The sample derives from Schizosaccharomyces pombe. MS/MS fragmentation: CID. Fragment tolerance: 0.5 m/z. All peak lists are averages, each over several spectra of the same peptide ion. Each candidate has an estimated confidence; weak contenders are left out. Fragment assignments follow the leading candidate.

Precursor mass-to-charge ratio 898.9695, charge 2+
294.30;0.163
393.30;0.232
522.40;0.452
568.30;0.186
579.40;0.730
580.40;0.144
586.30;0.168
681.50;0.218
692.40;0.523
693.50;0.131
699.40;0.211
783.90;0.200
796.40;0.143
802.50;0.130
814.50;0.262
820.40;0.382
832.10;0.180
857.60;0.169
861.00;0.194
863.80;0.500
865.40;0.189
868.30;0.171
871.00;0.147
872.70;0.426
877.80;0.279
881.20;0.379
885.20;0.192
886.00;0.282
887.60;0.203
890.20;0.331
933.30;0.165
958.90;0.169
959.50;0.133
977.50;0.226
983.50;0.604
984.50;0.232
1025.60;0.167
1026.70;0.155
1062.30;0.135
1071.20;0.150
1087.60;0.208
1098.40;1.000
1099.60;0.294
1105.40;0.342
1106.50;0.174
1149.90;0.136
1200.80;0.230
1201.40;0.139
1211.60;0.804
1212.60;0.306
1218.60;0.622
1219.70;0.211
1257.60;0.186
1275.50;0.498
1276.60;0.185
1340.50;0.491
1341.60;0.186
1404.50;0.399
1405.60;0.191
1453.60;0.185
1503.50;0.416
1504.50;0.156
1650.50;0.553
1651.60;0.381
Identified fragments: y(2) = 294.30, y(3) = 393.30, y(4) = 522.40, b(5)-H2O = 568.30, y(5) = 579.40, y(5) M+1 = 580.40, b(5) = 586.30, b(6)-H2O = 681.50, y(6) = 692.40, y(6) M+1 = 693.50, b(6) = 699.40, y(13)++ = 783.90, b(7)-H2O = 796.40, y(7)-H2O = 802.50, b(7) = 814.50, y(7) = 820.40, parent-H2O++ = 890.20, b(8)-H2O = 959.50, b(8) = 977.50, y(8) = 983.50, y(8) M+1 = 984.50, b(9)-H2O = 1087.60, y(9) = 1098.40, y(9) M+1 = 1099.60, b(9) = 1105.40, b(9) M+1 = 1106.50, y(10) = 1211.60, y(10) M+1 = 1212.60, b(10) = 1218.60, b(10) M+1 = 1219.70, b(11)-H2O = 1257.60, b(11) = 1275.50, b(11) M+1 = 1276.60, y(11) = 1340.50, y(11) M+1 = 1341.60, b(12) = 1404.50, b(12) M+1 = 1405.60, y(12) = 1453.60, b(13) = 1503.50, b(13) M+1 = 1504.50
Best match: TELLELDYQLGEVFK
Match probability: 99%
Chemical formula: C83H129N17O27
Intensity explained: 69%
From protein: Putative nucleosome assembly protein C2D10.11C (SPBC2D10.11c, P78920)
Protein positions: 313-327